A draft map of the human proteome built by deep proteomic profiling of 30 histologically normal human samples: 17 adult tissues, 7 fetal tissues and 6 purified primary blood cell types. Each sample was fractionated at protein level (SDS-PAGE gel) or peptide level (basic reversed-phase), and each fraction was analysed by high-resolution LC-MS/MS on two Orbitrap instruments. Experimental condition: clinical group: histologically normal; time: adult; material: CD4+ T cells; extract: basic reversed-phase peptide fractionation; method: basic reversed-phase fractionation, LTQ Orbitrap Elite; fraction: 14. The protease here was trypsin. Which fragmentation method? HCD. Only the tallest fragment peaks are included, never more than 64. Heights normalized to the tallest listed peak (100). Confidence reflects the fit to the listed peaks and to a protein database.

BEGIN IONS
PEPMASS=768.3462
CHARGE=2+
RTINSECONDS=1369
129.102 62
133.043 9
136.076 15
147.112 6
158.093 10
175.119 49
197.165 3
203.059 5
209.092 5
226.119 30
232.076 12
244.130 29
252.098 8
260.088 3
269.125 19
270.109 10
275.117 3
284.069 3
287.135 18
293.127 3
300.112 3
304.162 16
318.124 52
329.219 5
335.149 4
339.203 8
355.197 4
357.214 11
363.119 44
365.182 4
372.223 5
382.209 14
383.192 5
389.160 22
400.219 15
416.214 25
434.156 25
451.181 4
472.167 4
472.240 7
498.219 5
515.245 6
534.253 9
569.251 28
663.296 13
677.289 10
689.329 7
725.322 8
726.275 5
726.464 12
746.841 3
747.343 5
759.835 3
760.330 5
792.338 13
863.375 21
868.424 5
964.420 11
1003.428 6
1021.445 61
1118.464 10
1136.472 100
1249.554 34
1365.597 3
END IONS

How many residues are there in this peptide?
13 amino acid residues.

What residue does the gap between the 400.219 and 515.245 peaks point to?
A gap of 115.026 fits aspartate (D), residue mass 115.027.

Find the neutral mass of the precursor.
It comes to 1534.678 Da, via (m/z − 1.00728) × 2.

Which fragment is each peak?
158.093: y1-NH3; 175.119: y1; 269.125: b2-H2O; 270.109: b2-NH3; 287.135: b2; 304.162: y2; 357.214: internal KID; 372.223: a3; 382.209: b3-H2O; 383.192: b3-NH3; 400.219: b3; 498.219: b4-NH3; 515.245: b4; 534.253: y4; 663.296: y5; 689.329: y12++; 759.835: precursor-NH3++; 760.330: precursor-NH3++ isotope; 792.338: y6; 863.375: y7; 964.420: y8; 1003.428: y9-H2O; 1021.445: y9; 1118.464: y10-H2O; 1136.472: y10; 1249.554: y11

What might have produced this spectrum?
(+43.01)-DKIDGTAEETEER
Confidence in the match: 0.99